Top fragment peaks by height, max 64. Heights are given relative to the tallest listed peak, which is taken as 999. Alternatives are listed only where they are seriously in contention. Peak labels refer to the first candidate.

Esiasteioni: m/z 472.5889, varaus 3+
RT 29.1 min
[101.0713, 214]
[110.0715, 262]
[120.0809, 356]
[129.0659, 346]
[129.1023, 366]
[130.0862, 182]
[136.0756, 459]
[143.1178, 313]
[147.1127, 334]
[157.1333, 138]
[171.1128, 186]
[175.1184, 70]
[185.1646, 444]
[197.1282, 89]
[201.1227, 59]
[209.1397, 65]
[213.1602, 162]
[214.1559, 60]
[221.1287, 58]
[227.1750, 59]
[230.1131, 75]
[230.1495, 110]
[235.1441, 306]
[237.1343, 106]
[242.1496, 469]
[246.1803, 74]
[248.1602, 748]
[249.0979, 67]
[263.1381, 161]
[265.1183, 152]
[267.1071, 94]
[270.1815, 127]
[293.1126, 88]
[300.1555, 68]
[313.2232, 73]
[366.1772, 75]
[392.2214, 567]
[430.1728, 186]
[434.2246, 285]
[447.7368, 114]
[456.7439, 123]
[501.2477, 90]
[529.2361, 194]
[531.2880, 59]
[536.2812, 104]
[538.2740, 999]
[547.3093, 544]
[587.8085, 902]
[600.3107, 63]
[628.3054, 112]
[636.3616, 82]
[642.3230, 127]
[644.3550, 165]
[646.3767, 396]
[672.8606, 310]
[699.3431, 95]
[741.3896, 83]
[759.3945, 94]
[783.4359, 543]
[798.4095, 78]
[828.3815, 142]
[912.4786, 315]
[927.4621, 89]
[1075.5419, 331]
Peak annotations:
ion	m/z
y_1 +K	147.11
y_2 +T	248.16
y_4 +GE	434.22
y_5 +L	547.31
y_6 +V	646.38
y_7 +H	783.44
y_7++	392.22
y_8 +E	912.48
y_8++	456.74
y_9 +Y	1075.54
y_9++	538.27
y_10++ +V	587.81
y_11++ +L	644.36
y_12++ +G	672.86
b_2 +AG	129.07
b_3 +L	242.15
y_1-H2O	129.10
y_1-NH3	130.09
y_2-H2O	230.15
y_8-H2O++	447.74
a_2	101.07
a_3	214.16
GL-CO internal	143.12
GL internal	171.11
LV-CO internal	185.16
HV-CO internal	209.14
LV internal	213.16
VY-CO internal	235.14
HV internal	237.13
EH-H2O internal	249.10
VY internal	263.14
YE-CO internal	265.12
EH internal	267.11
GLV internal	270.18
YE internal	293.11
LGE internal	300.16
EHV internal	366.18
YEH internal	430.17
imm. H	110.07
imm. Y	136.08
Proposed peptide: AGLVYEHVLGETK
Conf.: almost certain
Mods: none | Formula: C64H102N16O20 | Precursor mass error: -0.5 ppm | Explained intensity: 83% | Bond coverage: 11 of 12 | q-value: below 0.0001 | Stretches of unproven order: G10-E11

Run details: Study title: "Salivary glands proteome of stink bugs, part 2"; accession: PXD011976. Sample: Nezara viridula. The peptides come from proteins digested with trypsin. The experiment used Q Exactive Plus as its mass spectrometer.